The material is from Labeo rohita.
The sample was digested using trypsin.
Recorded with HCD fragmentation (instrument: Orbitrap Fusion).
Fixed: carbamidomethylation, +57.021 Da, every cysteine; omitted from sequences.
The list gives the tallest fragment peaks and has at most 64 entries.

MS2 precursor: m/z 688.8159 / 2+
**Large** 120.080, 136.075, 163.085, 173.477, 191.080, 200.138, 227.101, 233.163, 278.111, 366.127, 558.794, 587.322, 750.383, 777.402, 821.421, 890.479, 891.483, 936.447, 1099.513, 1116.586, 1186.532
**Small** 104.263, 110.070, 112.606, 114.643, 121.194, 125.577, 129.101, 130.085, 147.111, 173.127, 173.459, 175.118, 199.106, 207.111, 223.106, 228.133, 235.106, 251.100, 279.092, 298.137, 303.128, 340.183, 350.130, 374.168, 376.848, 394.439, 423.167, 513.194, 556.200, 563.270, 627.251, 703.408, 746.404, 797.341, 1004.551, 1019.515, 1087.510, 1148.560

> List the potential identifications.
[Carbamyl]-FSYDAYGQNIR
Confidence: 90%

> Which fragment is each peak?
175.118 [y1] | 587.322 [y5] | 750.383 [y6] | 821.421 [y7] | 936.447 [y8] | 1099.513 [y9] | 1186.532 [y10] | 191.080 [b1] | 278.111 [b2] | 556.200 [b4] | 423.167 [b3-H2O] | 163.085 [a1] | 200.138 [int(NI-CO)] | 207.111 [int(AY-CO)] | 223.106 [int(SY-CO)] | 228.133 [int(NI)] | 235.106 [int(AY)] | 251.100 [int(SY)] | 350.130 [int(YDA)] | 366.127 [int(SYD)] | 513.194 [int(YDAY)] | 120.080 [imm(F)] | 136.075 [imm(Y)]

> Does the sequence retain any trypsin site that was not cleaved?
No missed sites.

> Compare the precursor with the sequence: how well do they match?
The computed m/z is 688.8151; the error is therefore +1.1 ppm.